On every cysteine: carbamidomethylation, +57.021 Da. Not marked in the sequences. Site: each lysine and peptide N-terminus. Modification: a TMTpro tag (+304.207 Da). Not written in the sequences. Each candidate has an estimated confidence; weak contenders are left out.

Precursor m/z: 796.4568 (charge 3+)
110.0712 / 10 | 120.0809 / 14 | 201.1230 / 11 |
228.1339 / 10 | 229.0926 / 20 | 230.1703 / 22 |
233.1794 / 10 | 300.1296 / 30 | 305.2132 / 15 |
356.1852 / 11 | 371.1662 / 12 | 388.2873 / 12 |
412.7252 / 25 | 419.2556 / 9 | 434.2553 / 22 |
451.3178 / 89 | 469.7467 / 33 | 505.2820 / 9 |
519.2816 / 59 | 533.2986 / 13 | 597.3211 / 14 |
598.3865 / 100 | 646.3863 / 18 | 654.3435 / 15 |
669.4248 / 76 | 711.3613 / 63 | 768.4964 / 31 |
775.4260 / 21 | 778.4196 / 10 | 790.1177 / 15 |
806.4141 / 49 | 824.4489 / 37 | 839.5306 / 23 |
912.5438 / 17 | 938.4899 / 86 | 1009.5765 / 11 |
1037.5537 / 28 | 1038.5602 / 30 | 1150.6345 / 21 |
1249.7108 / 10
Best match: EYGGLNVLVNNAAVAFK
Confidence in the match: 0.99
Elemental formula: C97[13C]14H177N23[15N]4O30 | Intensity explained: 67% | Bond coverage: 14 of 16 | Source protein: Carbonyl reductase [NADPH] 3 (CBR3, O75828) | Location: 80-96 | Organism: Homo sapiens
Peak assignments:
451.3178 y1
598.3865 y2
669.4248 y3
768.4964 y4
839.5306 y5
434.2553 b1
597.3211 b2
654.3435 b3
711.3613 b4
824.4489 b5
938.4899 b6
1037.5537 b7
1150.6345 b8
1249.7108 b9
228.1339 internal-LN
229.0926 internal-NN
300.1296 internal-NNA
371.1662 internal-NNAA
120.0809 imm F
305.2132 cleaved tag
1038.5602 b7 iso1

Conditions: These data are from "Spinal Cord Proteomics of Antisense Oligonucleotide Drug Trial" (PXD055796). Sample from Homo sapiens. Experimental condition: run type: fraction series; material: spinal cord tissue; extract: high-pH reversed-phase peptide fraction; fraction: 24. enzyme=trypsin. Instrument: Orbitrap Astral, HCD.